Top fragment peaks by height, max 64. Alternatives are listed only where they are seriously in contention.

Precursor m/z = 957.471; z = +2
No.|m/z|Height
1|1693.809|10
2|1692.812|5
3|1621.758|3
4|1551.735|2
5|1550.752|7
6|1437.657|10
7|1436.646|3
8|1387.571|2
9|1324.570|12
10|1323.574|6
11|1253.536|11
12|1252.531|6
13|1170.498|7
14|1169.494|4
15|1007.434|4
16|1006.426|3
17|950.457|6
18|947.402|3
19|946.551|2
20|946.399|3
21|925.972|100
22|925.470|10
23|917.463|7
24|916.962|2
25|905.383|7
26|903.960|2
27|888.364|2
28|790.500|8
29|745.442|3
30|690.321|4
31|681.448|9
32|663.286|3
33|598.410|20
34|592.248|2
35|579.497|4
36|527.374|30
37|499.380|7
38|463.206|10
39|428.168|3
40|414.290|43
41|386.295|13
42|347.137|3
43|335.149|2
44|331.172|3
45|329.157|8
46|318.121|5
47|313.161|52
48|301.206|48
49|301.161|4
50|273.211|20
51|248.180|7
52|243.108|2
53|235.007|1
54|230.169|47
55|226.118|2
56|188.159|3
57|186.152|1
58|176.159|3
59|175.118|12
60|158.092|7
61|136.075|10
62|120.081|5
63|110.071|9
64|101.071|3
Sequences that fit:
* [+229.1629]-ALLAM[+15.9949]YTNQAEQC[+57.0215]R, near certain, 99%
Molecular formula: C77[13C]4H133N22[15N]O26S2 | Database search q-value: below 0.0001 | From protein: Signal recognition particle subunit SRP72 (Srp72, F8VQC1) | Residues: 311-324 | Taxon: Mus musculus
Peak annotations: 101.071 (immonium Q), 136.075 (immonium Y), 158.092 (y1-NH3), 175.118 (y1), 230.169 (intact tag), 273.211 (a1), 301.206 (b1), 318.121 (y2-NH3), 335.149 (y2), 386.295 (a2), 414.290 (b2), 463.206 (y3), 499.380 (a3), 527.374 (b3), 592.248 (y4), 598.410 (b4), 663.286 (y5), 681.448 (b5-CH4SO), 745.442 (b5), 888.364 (y7-NH3), 905.383 (y7), 925.470 (prec-CH4SO 2+), 1006.426 (y8), 1007.434 (y8 isotope), 1169.494 (y9), 1252.531 (y10-CH4SO), 1323.574 (y11-CH4SO), 1387.571 (y11), 1436.646 (y12-CH4SO)

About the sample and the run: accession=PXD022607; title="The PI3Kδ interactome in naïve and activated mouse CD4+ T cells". The sample material stems from Mus musculus. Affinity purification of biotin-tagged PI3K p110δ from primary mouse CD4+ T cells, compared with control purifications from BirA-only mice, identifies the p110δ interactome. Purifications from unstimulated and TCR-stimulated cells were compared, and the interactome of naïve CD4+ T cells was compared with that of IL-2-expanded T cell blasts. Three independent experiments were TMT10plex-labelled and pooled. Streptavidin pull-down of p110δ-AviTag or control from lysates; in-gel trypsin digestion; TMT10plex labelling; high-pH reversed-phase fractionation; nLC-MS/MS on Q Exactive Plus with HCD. Experimental condition: material: CD4+ T cell blasts; extract: streptavidin affinity purification; mixed: p110δ-AviTag vs control pull-down, unstimulated vs TCR-stimulated. Cleaved with trypsin. Instrument and fragmentation method: Q Exactive Plus, HCD.